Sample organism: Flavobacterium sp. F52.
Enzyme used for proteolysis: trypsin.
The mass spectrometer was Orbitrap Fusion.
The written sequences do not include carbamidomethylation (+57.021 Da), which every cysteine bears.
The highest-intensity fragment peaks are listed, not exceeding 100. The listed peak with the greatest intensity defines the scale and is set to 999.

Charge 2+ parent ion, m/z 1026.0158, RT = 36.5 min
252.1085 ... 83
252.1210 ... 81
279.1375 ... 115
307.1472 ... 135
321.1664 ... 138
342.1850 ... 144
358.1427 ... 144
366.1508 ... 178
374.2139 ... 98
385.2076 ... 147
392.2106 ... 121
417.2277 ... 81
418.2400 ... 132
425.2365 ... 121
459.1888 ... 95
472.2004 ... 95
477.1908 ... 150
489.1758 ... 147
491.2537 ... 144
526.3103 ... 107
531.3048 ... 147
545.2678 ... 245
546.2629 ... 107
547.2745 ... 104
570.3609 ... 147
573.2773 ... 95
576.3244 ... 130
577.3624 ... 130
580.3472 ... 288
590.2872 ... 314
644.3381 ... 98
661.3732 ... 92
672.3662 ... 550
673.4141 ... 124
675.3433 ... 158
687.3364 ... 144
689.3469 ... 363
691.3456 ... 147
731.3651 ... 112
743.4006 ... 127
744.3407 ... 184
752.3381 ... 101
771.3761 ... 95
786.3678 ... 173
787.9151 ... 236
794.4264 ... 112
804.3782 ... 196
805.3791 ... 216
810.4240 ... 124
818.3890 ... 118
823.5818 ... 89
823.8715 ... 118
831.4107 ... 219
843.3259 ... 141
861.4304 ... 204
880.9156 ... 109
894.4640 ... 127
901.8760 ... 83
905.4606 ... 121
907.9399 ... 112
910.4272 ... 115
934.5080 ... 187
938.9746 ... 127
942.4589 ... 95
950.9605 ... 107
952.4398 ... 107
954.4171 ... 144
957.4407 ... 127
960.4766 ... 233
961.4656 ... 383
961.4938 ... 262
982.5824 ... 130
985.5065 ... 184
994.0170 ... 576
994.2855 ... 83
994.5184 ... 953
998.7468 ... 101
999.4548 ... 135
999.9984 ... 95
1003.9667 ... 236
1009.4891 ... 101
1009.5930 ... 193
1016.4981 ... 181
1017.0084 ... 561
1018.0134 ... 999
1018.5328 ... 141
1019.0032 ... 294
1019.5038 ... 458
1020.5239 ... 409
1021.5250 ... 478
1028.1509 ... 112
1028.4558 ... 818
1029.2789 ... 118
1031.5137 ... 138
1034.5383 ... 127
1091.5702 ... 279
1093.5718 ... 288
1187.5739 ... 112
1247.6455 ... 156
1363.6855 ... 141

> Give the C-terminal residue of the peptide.
K (lysine).

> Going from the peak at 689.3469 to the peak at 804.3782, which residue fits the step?
The peaks are 115.0313 apart, matching aspartate (D) with residue mass 115.0269.

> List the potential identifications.
1) ESLM(+15.99)LVDGVAPNHPELWK 0.99

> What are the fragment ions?
672.3662 [y5] | 1020.5239 [y8] | 1091.5702 [y9] | 1247.6455 [y11] | 731.3651 [y13 2+] | 787.9151 [y14 2+] | 861.4304 [y15 2+] | 961.4938 [y17 2+] | 590.2872 [b5] | 689.3469 [b6] | 804.3782 [b7] | 960.4766 [b9] | 1031.5137 [b10] | 905.4606 [y7-H2O] | 459.1888 [b4-H2O] | 786.3678 [b7-H2O] | 942.4589 [b9-H2O] | 994.0170 [prec-CH4SO 2+] | 1017.0084 [prec-H2O 2+] | 385.2076 [internal LVDG] | 994.5184 [prec-CH4SO 2+ M+1] | 1021.5250 [y8 M+1]

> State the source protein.
Alpha-D-xyloside xylohydrolase (SAMN02927916_1097, A0ABY0LD85, Flavobacterium anhuiense), residues 134 to 151.

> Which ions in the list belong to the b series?
b5, b6, b7, b9 and b10.

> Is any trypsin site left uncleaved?
None.

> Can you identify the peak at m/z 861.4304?
Assignment for m/z 861.4304: y15 2+, i.e. the last 15 residues (MLVDGVAPNHPELWK), charge 2+.